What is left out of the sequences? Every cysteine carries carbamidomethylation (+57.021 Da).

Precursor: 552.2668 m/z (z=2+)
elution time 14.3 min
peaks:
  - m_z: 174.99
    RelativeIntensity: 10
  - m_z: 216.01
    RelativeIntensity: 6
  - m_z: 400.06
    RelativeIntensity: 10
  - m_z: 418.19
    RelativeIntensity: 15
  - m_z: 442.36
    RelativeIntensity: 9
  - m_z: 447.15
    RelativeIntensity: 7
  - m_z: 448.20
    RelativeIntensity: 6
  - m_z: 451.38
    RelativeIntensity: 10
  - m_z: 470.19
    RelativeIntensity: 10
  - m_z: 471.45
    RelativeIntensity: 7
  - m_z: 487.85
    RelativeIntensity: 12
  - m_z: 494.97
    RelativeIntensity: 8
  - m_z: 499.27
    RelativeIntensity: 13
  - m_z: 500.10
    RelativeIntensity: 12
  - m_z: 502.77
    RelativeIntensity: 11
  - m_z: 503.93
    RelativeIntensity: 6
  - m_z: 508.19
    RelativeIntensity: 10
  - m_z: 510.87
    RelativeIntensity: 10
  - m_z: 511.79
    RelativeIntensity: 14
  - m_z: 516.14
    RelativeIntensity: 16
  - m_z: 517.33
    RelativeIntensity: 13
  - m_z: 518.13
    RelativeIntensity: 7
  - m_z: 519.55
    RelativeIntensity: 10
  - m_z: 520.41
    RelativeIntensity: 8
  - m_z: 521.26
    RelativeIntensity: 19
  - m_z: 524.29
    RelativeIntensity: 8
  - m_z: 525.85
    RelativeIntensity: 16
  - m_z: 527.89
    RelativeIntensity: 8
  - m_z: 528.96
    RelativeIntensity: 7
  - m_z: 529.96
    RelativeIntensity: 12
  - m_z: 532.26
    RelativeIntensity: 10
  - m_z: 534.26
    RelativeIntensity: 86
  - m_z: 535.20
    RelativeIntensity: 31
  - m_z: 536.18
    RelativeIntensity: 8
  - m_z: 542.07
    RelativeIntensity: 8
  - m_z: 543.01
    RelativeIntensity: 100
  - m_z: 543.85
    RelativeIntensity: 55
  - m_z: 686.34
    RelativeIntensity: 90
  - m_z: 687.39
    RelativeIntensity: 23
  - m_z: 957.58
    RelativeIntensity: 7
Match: MASQPAANSAR
Confidence: 99%
Modified residues: none
Theoretical neutral mass: 1102.5189 Da
Error: +0.1 ppm
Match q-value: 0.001
Measured neutral mass: 1102.519 Da
Peak labels: 447.15 [y(4)] | 686.34 [y(7)] | 451.38 [y(9)^2] | 418.19 [b(4)] | 400.06 [b(4)-18] | 174.99 [y(1) or a(2)] | 543.01 [prec-18^2] | 687.39 [y(7) isotope]

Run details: The proteins underwent trypsin digestion. These are CID spectra. The fragment scans are low resolution (about ±0.5 m/z).